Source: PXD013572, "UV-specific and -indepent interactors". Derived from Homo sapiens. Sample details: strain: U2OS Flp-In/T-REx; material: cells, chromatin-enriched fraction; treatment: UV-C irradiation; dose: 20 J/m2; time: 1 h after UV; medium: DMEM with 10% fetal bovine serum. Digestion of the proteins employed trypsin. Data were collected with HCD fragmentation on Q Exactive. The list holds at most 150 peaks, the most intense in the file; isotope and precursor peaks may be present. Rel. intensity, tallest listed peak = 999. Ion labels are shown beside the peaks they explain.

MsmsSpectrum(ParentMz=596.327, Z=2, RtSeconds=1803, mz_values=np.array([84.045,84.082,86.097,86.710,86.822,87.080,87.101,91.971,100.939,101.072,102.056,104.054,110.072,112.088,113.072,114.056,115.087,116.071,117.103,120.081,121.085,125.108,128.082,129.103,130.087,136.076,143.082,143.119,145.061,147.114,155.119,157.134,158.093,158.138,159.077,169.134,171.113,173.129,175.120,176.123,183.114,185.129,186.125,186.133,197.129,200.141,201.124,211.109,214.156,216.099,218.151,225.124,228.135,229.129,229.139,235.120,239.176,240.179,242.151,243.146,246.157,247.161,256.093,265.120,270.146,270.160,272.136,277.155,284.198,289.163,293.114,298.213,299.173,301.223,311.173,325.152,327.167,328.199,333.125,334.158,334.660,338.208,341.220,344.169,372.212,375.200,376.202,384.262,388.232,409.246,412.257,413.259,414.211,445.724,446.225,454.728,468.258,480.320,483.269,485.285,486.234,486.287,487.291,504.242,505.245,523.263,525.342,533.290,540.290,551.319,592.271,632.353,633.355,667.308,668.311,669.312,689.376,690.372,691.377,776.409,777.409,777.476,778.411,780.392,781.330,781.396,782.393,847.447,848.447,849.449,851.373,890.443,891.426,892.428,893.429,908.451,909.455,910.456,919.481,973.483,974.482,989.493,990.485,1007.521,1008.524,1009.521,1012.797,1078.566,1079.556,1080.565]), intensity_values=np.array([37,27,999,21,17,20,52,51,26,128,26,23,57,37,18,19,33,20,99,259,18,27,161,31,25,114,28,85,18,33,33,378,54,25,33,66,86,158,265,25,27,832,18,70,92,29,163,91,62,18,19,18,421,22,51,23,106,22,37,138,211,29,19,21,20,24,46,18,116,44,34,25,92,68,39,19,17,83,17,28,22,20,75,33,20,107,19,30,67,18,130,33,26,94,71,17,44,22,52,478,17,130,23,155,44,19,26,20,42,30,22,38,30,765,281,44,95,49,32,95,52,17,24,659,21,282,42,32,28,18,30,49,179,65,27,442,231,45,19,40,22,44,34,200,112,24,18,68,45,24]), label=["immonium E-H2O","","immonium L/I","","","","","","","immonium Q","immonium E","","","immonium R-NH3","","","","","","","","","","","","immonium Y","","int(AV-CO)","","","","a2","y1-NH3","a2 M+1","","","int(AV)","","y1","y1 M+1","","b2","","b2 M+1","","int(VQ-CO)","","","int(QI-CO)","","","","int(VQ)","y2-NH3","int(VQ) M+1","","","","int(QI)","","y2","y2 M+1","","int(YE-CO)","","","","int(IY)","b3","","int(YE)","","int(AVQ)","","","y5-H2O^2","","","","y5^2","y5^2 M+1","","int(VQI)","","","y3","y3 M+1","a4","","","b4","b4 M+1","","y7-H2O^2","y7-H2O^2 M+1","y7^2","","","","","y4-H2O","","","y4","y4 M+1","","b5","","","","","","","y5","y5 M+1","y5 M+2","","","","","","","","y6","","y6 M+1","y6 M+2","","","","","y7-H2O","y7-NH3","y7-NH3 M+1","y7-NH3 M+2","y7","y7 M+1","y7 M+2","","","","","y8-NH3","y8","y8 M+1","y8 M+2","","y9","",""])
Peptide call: LAVQIYEEAR (prob. 0.99)
Mods: none
Chemical formula: C53H86N14O17
Bond coverage: 9 of 9
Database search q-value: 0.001
Observed mass: 1190.639 Da
Peptide ends: one end was not made by the enzyme